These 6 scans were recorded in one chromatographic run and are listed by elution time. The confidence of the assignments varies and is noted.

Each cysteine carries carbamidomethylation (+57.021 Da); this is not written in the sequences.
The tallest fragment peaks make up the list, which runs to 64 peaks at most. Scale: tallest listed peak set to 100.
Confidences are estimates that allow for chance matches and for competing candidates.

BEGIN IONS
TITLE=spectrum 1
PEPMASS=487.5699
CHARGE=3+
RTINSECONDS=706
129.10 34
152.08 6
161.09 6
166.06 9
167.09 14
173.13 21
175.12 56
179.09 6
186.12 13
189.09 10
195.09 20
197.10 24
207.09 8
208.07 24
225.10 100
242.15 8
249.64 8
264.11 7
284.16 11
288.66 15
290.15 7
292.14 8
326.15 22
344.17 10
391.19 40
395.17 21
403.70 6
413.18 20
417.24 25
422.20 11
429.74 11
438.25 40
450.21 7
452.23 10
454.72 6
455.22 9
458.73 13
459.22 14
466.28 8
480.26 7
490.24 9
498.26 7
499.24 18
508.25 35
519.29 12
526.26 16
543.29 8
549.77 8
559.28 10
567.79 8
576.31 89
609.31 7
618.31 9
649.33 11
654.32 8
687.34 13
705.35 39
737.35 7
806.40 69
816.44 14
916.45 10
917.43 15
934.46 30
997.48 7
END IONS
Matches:
1) SHTSIQTEGKTDR via the M+1 peak	90%
PTMs: none
Protein match: Catenin alpha-3 (CTNNA3, Q9UI47)
Organism: Homo sapiens
Order not shown by the fragments: S1-H2
Fragment assignments: 225.10 [b2] | 576.31 [y5] | 806.40 [y7] | 175.12 [y1] | 391.19 [y3] | 705.35 [y6] | 508.25 [b5-H2O] | 934.46 [y8] | 197.10 [a2] | 326.15 [b3] | 395.17 [b4-H2O] | 413.18 [b4] | 526.26 [b5] | 917.43 [y8-NH3] | 288.66 [y5++] | 459.22 [y8-NH3++] | 186.12 [int GK] | 458.73 [y8-H2O++] | 687.34 [y6-H2O] | 519.29 [y4] | 189.09 [int TS] | 916.45 [y8-H2O] | 344.17 [y6-H2O++] | 559.28 [y5-NH3] | 618.31 [y11++] | 567.79 [y10++] | 654.32 [b6] | 207.09 [b2-H2O] | 242.15 [int IQ] | 609.31 [y11-H2O++] | 290.15 [y2] | 498.26 [a5] | 737.35 [b7-H2O] | 161.09 [int TS-CO] | 403.70 [y7++]

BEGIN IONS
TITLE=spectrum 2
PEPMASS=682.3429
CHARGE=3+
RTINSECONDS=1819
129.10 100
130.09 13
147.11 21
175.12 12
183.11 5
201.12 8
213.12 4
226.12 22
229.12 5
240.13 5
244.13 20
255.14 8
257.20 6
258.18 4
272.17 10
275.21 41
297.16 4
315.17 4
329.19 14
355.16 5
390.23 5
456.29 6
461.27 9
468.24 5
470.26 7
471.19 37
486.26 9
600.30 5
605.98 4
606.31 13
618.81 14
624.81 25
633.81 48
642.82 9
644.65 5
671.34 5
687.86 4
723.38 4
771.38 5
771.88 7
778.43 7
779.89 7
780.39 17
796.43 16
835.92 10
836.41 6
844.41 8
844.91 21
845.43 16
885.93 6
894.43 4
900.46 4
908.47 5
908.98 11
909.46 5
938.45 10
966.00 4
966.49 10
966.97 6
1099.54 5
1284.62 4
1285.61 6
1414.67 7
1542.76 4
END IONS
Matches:
1) LDKENALDRAEQ(deam)AEADKK	50%
2) LDKENAIDRAEQ(deam)AEADKK	50%
Fragment assignments, assuming the first: 129.10 [y1-H2O] | 275.21 [y2] | 147.11 [y1] | 844.91 [y15++] | 780.39 [y14++] | 130.09 [y1-NH3] | 606.31 [y16+++] | 486.26 [b4] | 461.27 [y4] | 201.12 [a2] | 771.88 [y14-NH3++] | 257.20 [y2-H2O] | 836.41 [y15-NH3++] | 644.65 [y17+++] | 671.34 [b6] | 771.38 [y14-H2O++] | 390.23 [y3] | 600.30 [b5] | 229.12 [b2] | 468.24 [b4-H2O] | 315.17 [int ADK] | 258.18 [y2-NH3]

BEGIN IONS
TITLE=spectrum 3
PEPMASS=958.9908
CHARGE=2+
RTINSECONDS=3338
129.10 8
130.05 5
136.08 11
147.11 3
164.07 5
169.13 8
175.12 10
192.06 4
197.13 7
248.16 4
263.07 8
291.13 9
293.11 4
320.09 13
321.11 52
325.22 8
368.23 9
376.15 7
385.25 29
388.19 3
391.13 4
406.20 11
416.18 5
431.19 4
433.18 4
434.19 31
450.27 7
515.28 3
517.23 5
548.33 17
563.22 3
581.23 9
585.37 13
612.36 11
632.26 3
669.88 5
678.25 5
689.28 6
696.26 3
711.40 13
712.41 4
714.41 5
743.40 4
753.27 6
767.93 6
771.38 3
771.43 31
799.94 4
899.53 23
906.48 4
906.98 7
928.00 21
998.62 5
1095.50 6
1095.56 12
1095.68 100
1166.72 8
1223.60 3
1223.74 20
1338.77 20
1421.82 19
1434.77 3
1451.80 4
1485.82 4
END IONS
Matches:
1) (ac)-YEIMDGAPVKGESIPIR	99%
PTMs: acetylation on the N-terminus
Protein match: Vacuolar protein sorting-associated protein 26A (VPS26A, O75436)
Organism: Homo sapiens
Order not shown by the fragments: Y1-D5, G6-A7, P8-V9, S13-I14, P15-I16
Fragment assignments: 771.43 [y7] | 385.25 [y3] | 899.53 [y8] | 548.33 [y10++] | 585.37 [y5] | 612.36 [y12++] | 136.08 [imm. Y] | 175.12 [y1] | 368.23 [y3-NH3] | 325.22 [int PVK] | 450.27 [y8++] | 714.41 [y6]

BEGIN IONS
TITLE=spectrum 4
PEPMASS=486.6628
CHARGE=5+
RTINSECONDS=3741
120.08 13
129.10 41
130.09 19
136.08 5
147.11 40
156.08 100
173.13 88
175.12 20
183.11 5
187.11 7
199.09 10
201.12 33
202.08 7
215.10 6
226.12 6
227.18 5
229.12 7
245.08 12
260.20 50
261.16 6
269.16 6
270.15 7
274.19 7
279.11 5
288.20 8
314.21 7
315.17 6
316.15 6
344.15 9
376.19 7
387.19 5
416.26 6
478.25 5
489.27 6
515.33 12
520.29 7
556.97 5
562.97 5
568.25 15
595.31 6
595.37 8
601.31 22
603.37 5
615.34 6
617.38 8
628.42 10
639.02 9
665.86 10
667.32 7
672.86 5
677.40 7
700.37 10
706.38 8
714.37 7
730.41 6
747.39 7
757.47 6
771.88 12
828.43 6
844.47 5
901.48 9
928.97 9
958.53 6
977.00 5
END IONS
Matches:
1) SLLSNLDEVKKEREGLENDLK	90%
PTMs: none
Protein match: Programmed cell death 6-interacting protein (PDCD6IP, Q8WUM4)
Organism: Homo sapiens
Order not shown by the fragments: S1-L2, S4-N5, E8-K10, K11-E17, N18-D19
Fragment assignments: 173.13 [a2] | 260.20 [y2] | 129.10 [y1-H2O] | 147.11 [y1] | 201.12 [b2] | 601.31 [y15+++] | 130.09 [y1-NH3] | 665.86 [y11++] | 901.48 [y15++] | 639.02 [y16+++] | 344.15 [int DEV] | 714.37 [y6-NH3] | 314.21 [b3] | 315.17 [int LSN] | 489.27 [y4] | 562.97 [y14+++] | 183.11 [b2-H2O]

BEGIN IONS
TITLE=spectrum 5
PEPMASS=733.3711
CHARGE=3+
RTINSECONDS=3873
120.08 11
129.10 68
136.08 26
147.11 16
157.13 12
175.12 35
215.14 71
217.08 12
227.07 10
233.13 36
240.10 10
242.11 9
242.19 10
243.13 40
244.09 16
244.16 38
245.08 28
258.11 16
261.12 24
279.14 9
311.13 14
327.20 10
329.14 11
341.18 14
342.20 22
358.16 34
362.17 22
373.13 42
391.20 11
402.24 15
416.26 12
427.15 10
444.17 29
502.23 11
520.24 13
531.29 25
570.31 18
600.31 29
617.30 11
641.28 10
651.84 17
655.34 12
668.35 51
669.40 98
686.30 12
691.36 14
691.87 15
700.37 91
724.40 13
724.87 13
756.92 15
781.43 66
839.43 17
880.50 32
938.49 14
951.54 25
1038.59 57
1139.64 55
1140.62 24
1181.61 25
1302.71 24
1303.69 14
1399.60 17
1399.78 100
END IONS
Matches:
1) LEDQQ(deam)ALPYTSAVLHEVQR	55%
2) LEDQ(deam)QALPYTSAVLHEVQR	45%
Protein match: Cytochrome P450 2W1 (CYP2W1, Q8TAV3)
Organism: Homo sapiens
Fragment assignments, assuming the first: 700.37 [y12++] | 215.14 [a2] | 781.43 [y6] | 668.35 [y5] | 373.13 [int EDQ] | 243.13 [b2] | 175.12 [y1] | 358.16 [b3] | 880.50 [y7] | 444.17 [int DQQ(deam)A] | 136.08 [imm. Y] | 531.29 [y4] | 951.54 [y8] | 362.17 [int PYT] | 570.31 [y10++] | 651.84 [y11++] | 402.24 [y3] | 691.87 [y12-H2O++ M+1] | 691.36 [y12-H2O++] | 520.24 [int PYTSA] | 686.30 [b6] | 329.14 [int QQ(deam)A]

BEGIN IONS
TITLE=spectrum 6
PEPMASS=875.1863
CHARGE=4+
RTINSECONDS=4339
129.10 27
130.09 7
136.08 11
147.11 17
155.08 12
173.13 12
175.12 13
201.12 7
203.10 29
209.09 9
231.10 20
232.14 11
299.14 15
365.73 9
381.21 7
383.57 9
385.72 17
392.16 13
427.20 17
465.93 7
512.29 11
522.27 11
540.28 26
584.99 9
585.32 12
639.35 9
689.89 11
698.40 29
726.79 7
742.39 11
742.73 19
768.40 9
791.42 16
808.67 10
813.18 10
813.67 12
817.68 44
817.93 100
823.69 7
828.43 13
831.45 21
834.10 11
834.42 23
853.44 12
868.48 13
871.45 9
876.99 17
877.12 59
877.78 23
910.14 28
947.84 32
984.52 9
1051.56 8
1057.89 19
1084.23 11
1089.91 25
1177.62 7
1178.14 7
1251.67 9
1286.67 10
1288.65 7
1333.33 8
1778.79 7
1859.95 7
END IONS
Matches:
1) TEPGGSQLVEQFTQQDLEDGRLGLEVGRPEGR	90%
PTMs: none
Protein match: Chondroitin sulfate proteoglycan 4 (CSPG4, Q6UVK1)
Organism: Homo sapiens
Order not shown by the fragments: T1-E2, P3-Q7, T13-D16, L17-D19, G20-E25, V26-E30
Fragment assignments: 817.93 [y30++++ M+1] | 877.12 [y23+++] | 817.68 [y30++++] | 947.84 [y25+++] | 698.40 [y13++] | 203.10 [a2] | 910.14 [y24+++] | 1089.91 [y30+++] | 231.10 [b2] | 742.73 [y20+++ M+1] | 876.99 [y16++] | 385.72 [y7++] | 427.20 [int PGGSQ] | 791.42 [y21+++] | 868.48 [y16-NH3++] | 175.12 [y1] | 585.32 [y16+++ M+1] | 689.89 [y13-NH3++] | 742.39 [y20+++] | 232.14 [y2] | 834.10 [y22+++] | 584.99 [y16+++] | 1051.56 [y10-H2O] | 1177.62 [y21-H2O++] | 465.93 [y13+++]

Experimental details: The biological source of the sample is Homo sapiens. Experimental condition: clinical group: histologically normal; time: fetal; material: gut; extract: basic reversed-phase peptide fractionation; method: basic reversed-phase fractionation, LTQ Orbitrap Elite; fraction: 07. The peptides come from proteins digested with trypsin. Precursors were fragmented using HCD.